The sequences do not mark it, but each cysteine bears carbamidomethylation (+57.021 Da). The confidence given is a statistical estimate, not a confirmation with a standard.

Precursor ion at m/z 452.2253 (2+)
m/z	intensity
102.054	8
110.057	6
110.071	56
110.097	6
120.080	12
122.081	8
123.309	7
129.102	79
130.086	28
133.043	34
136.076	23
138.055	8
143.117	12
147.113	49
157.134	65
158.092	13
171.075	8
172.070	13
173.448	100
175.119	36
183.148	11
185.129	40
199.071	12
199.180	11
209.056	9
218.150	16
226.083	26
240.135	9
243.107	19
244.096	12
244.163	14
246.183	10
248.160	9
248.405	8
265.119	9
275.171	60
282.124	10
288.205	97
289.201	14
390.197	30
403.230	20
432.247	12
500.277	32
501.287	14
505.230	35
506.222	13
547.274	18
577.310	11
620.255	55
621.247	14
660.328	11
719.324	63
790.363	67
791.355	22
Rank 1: IAVDDDGAK
Reliability: uncertain
Competing matches: LAVDDDGAK, uncertain
Measured neutral mass: 902.436 Da
Fragment annotation for the first candidate: y1-H2O = 129.102; y1-NH3 = 130.086; y1 = 147.113; a2 = 157.134; b2 = 185.129; y2 = 218.150; int. DGA = 244.096; y3 = 275.171; y4 = 390.197; y5 = 505.230; y6 = 620.255; y7 = 719.324; y8 = 790.363

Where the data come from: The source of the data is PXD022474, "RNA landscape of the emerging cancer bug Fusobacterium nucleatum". The sample is from Fusobacterium nucleatum subsp. nucleatum ATCC 23726. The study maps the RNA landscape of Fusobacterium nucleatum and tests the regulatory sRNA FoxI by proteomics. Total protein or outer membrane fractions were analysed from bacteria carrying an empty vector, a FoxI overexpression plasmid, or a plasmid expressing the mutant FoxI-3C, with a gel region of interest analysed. The peptides come from proteins digested with trypsin. The spectra come from Orbitrap Fusion, and fragmentation was by HCD.